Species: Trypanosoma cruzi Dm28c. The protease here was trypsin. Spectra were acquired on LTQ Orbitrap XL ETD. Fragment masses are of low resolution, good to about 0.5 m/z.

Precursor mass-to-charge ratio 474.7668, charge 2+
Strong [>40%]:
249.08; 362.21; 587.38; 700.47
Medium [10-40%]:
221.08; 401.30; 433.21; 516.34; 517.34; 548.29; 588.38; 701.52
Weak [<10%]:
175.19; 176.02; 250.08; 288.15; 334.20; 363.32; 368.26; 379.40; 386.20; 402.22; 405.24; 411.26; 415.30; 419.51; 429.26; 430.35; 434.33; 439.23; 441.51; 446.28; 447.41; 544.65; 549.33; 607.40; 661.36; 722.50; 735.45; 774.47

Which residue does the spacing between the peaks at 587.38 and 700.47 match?
The peaks are 113.09 apart, matching leucine or isoleucine (L/I) with residue mass 113.08.

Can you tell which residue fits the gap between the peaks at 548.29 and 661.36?
That is a gap of 113.07, so it matches leucine or isoleucine (L/I) (residue mass 113.08).

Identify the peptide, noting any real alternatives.
1. (-17.03)-QHIADLIR (99%)

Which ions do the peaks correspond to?
587.38: y5
249.08: b2
362.21: b3
700.47: y6
516.34: y4
401.30: y3
588.38: y5 13C
548.29: b5
221.08: a2
433.21: b4
701.52: y6 13C
517.34: y4 13C
288.15: y2
402.22: y3 13C
549.33: b5 13C
661.36: b6
334.20: a3
363.32: b3 13C
175.19: y1
434.33: b4 13C
774.47: b7
415.30: b4-H2O
405.24: a4

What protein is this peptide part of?
Tyrosine aminotransferase (TCDM_06595, V5BGG8), residues 196 to 203; the same sequence is also encoded elsewhere (other genes: 1).